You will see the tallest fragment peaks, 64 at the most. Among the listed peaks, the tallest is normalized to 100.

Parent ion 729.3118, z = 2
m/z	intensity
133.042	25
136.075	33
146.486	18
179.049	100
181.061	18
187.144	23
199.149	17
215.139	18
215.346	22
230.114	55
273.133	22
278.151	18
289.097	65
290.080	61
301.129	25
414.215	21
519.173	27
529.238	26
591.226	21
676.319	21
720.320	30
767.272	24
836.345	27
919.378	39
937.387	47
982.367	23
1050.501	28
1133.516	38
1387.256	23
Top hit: HYIDFC[Carbamidomethyl]TLTQC[Carbamidomethyl]
How sure: confident, 99%
Close rivals: -
Modified residues: carbamidomethylation on C6 and carbamidomethylation on C11
Explained intensity: 74%
Bond coverage: 7 of 10
Termini: one end was not made by the enzyme
Annotation: {"Imm-C(cam)": 133.042, "Imm-Y": 136.075, "y1+": 179.049, "internal TL-CO": 187.144, "internal TL": 215.139, "internal TQ": 230.114, "a2+": 273.133, "y2-H2O+": 289.097, "y2-NH3+": 290.080, "b2+": 301.129, "b3+": 414.215, "b4+": 529.238, "b5+": 676.319, "prec-H2O++": 720.320, "b6+": 836.345, "b7-H2O+": 919.378, "b7+": 937.387, "b9-H2O+": 1133.516}

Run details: The sample originates from Mus musculus. The proteins underwent trypsin digestion. Fragmentation was carried out by HCD, with Q Exactive as the instrument.